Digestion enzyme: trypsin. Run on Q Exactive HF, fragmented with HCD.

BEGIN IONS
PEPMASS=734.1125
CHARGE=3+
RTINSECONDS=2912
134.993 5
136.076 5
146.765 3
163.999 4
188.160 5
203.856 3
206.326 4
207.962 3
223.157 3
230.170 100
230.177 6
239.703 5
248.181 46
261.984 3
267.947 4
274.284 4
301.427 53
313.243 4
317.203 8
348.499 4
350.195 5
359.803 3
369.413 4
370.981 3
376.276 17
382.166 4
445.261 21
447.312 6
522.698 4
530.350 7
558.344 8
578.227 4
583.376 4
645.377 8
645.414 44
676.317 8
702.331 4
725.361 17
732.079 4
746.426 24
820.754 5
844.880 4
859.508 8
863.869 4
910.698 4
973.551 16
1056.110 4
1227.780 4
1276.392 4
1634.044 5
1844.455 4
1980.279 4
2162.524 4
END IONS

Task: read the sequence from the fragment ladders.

The precursor at m/z 734.1125 with charge 3+ has a neutral mass of 2199.316 Da.

y ions: C-terminus first, starting mass water plus a proton (19.018):
y1 376.276: +357.258 = K(+229.16)
y2 447.312: +71.036 = A
y4 645.414: +198.102 = maybe P + T; order not shown
y 1227.780: +582.366 = residues not identified by this step
How far from the last y ion to MH+? 972.54 = residues not identified by this step

b series (read from the N-terminus; start 1.007, a proton):
b1 317.203: +316.196 = S with the terminal +229.16
b2 445.261: +128.058 = Q
b3 558.344: +113.083 = L/I
b4 645.377: +87.033 = S
b5 746.426: +101.049 = T
b6 859.508: +113.082 = L/I
b7 973.551: +114.043 = N

These singly charged ions give only part of the sequence: (tmt)-SQLSTLN[582.366][198.102]AK(tmt). Any L could be I.

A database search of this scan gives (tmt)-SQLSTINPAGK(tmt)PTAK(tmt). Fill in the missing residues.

PAGK(tmt) weighs 582.369, for the gap of 582.366.
PT weighs 198.100, for the gap of 198.102.
Peptide mass: 2199.320 Da (calculated).

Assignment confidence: 0.99
Fragment assignments: {"intact tag": 230.170, "b1+": 317.203, "y1+": 376.276, "b2+": 445.261, "y2+": 447.312, "y6++": 530.350, "b3+": 558.344, "int(PAGK(tmt))": 583.376, "b4+": 645.377, "y4+": 645.414, "b5+": 746.426, "b6+": 859.508, "b7+": 973.551, "y8+": 1227.780}